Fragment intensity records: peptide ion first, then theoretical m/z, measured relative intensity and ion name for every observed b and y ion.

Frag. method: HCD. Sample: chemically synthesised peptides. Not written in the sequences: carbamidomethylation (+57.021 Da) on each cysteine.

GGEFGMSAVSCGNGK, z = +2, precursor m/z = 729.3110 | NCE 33
-----
115.050 | 175 "b2"
147.113 | 999 "y1"
204.134 | 113 "y2"
244.093 | 307 "b3"
375.199 | 196 "y4"
535.229 | 183 "y5"
622.261 | 525 "y6"
721.330 | 283 "y7"
792.367 | 237 "y8"
879.399 | 743 "y9"
1010.439 | 138 "y10"
1067.461 | 344 "y11"
-----

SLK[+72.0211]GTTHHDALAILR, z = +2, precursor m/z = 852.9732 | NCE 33
-----
175.119 | 483 "y1"
201.123 | 98 "b2"
288.203 | 128 "y2"
401.239 | 224 "b3"
401.287 | 83 "y3"
454.769 | 71 "y8(2+)"
458.261 | 68 "b4"
472.324 | 158 "y4"
523.299 | 181 "y9(2+)"
560.773 | 65 "b10(2+)"
573.823 | 112 "y10(2+)"
585.408 | 75 "y5"
617.315 | 68 "b11(2+)"
624.346 | 86 "y11(2+)"
652.857 | 158 "y12(2+)"
656.445 | 616 "y6"
752.915 | 478 "y13(2+)"
771.472 | 490 "y7"
797.415 | 122 "b7"
809.457 | 36 "y14(2+)"
908.531 | 999 "y8"
934.474 | 40 "b8"
1045.590 | 425 "y9"
1049.501 | 142 "b9"
1120.538 | 49 "b10"
1146.638 | 225 "y10"
1233.622 | 60 "b11"
1247.686 | 124 "y11"
1304.707 | 555 "y12"
1417.743 | 58 "b13"
1504.823 | 92 "y13"
1530.828 | 30 "b14"
-----

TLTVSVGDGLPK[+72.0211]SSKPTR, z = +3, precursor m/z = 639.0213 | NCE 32
-----
175.119 | 392 "y1"
215.139 | 999 "b2"
276.167 | 10 "y2"
294.677 | 31 "y5(2+)"
316.187 | 222 "b3"
373.219 | 175 "y3"
415.255 | 22 "b4"
438.251 | 45 "y7(2+)"
486.777 | 634 "y8(2+)"
501.314 | 42 "y4"
502.287 | 5 "b5"
543.319 | 61 "y9(2+)"
571.830 | 183 "y10(2+)"
588.346 | 44 "y5"
629.344 | 149 "y11(2+)"
657.854 | 558 "y12(2+)"
675.378 | 180 "y6"
707.388 | 185 "y13(2+)"
750.904 | 523 "y14(2+)"
773.404 | 6 "b8"
800.439 | 112 "y15(2+)"
820.449 | 19 "b16(2+)"
850.963 | 182 "y16(2+)"
875.495 | 14 "y7"
972.547 | 820 "y8"
1040.562 | 9 "b11"
1085.631 | 3 "y9"
1142.653 | 65 "y10"
1240.678 | 9 "b12"
1314.701 | 91 "y12"
1413.770 | 6 "y13"
1500.802 | 6 "y14"
-----

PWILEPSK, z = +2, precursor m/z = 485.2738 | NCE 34
-----
147.113 | 151 "y1"
234.145 | 137 "y2"
284.139 | 575 "b2"
331.198 | 999 "y3"
397.223 | 142 "b3"
460.240 | 112 "y4"
510.307 | 42 "b4"
573.324 | 219 "y5"
639.350 | 57 "b5"
686.408 | 418 "y6"
872.488 | 310 "y7"
-----

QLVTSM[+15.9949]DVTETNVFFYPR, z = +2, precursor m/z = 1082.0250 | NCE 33
-----
175.119 | 929 "y1"
242.150 | 730 "b2"
272.172 | 511 "y2"
341.218 | 371 "b3"
435.235 | 326 "y3"
582.303 | 270 "y4"
729.372 | 458 "y5"
828.440 | 113 "y6"
942.483 | 241 "y7"
1043.531 | 500 "y8"
1172.573 | 419 "y9"
1273.621 | 999 "y10"
1372.690 | 422 "y11"
1487.717 | 374 "y12"
-----

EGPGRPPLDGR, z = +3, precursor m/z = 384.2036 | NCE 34
-----
175.119 | 210 "y1"
187.071 | 10 "b2"
232.140 | 999 "y2"
279.156 | 46 "y5(2+)"
327.682 | 134 "y6(2+)"
347.167 | 320 "y3"
405.733 | 55 "y7(2+)"
434.243 | 680 "y8(2+)"
460.251 | 117 "y4"
482.770 | 148 "y9(2+)"
511.281 | 59 "y10(2+)"
557.304 | 226 "y5"
654.357 | 375 "y6"
-----

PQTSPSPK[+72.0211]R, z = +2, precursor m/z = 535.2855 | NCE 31
-----
175.119 | 195 "y1"
226.119 | 760 "b2"
280.164 | 3 "y4(2+)"
327.166 | 216 "b3"
328.690 | 99 "y5(2+)"
372.206 | 21 "y6(2+)"
375.235 | 13 "y2"
414.198 | 105 "b4"
448.230 | 10 "b8(2+)"
472.288 | 131 "y3"
511.251 | 8 "b5"
559.320 | 49 "y4"
598.283 | 29 "b6"
656.373 | 582 "y5"
743.405 | 377 "y6"
844.452 | 999 "y7"
972.511 | 115 "y8"
-----

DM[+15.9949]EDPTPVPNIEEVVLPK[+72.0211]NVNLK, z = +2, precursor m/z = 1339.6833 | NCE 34
-----
147.113 | 63 "y1"
263.070 | 255 "b2"
374.240 | 100 "y3"
392.112 | 116 "b3"
473.308 | 57 "y4"
507.139 | 250 "b4"
587.351 | 158 "y5"
884.520 | 999 "y7"
901.361 | 65 "b8"
997.604 | 215 "y8"
1096.672 | 107 "y9"
1453.826 | 69 "y12"
1778.006 | 96 "y15"
-----

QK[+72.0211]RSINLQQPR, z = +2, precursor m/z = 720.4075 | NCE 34
-----
175.119 | 83 "y1"
272.172 | 273 "y2"
329.182 | 14 "b2"
400.225 | 12 "b6(2+)"
400.230 | 12 "y3"
485.283 | 58 "b3"
755.416 | 10 "y6"
799.442 | 999 "b6"
912.526 | 687 "b7"
-----

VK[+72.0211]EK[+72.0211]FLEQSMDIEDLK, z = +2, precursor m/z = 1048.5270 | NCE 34
-----
147.113 | 874 "y1"
260.197 | 999 "y2"
300.192 | 800 "b2"
375.224 | 280 "y3"
429.234 | 716 "b3"
504.266 | 202 "y4"
617.350 | 292 "y5"
629.350 | 207 "b4"
950.450 | 327 "y8"
1078.509 | 164 "y9"
1207.551 | 313 "y10"
1320.635 | 752 "y11"
1467.704 | 360 "y12"
1667.820 | 267 "y13"
-----

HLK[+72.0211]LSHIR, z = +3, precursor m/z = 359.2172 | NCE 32
-----
175.119 | 999 "y1"
213.135 | 208 "y3(2+)"
226.137 | 127 "b3(2+)"
251.150 | 558 "b2"
256.651 | 158 "y4(2+)"
288.203 | 705 "y2"
326.195 | 146 "b5(2+)"
394.724 | 37 "b6(2+)"
413.251 | 194 "y6(2+)"
425.262 | 410 "y3"
451.266 | 288 "b3"
469.793 | 140 "y7(2+)"
512.294 | 442 "y4"
564.350 | 83 "b4"
651.382 | 33 "b5"
825.494 | 18 "y6"
-----

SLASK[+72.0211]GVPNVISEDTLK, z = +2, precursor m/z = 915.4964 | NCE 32
-----
147.113 | 208 "y1"
201.123 | 370 "b2"
260.197 | 26 "y2"
361.245 | 52 "y3"
476.271 | 94 "y4"
558.301 | 61 "y10(2+)"
559.309 | 34 "b5"
605.314 | 19 "y5"
607.835 | 22 "y11(2+)"
613.343 | 54 "b12(2+)"
616.330 | 42 "b6"
677.864 | 12 "b13(2+)"
692.346 | 276 "y6"
715.398 | 5 "b7"
736.404 | 13 "y13(2+)"
805.430 | 102 "y7"
812.451 | 18 "b8"
904.499 | 17 "y8"
926.494 | 15 "b9"
1018.542 | 5 "y9"
1025.563 | 15 "b10"
1115.594 | 999 "y10"
1214.663 | 94 "y11"
1271.684 | 202 "y12"
1471.800 | 80 "y13"
1558.832 | 8 "y14"
1570.796 | 6 "b15"
-----

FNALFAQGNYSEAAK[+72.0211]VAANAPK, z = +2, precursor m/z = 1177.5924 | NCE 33
-----
147.113 | 320 "y1"
244.166 | 436 "y2"
262.119 | 574 "b2"
333.156 | 999 "b3"
429.246 | 200 "y4"
446.240 | 300 "b4"
571.314 | 605 "y11(2+)"
571.320 | 605 "y6"
670.388 | 301 "y7"
941.541 | 128 "y9"
1012.579 | 292 "y10"
1141.621 | 159 "y11"
1228.653 | 261 "y12"
1562.781 | 265 "y15"
1761.877 | 260 "y17"
-----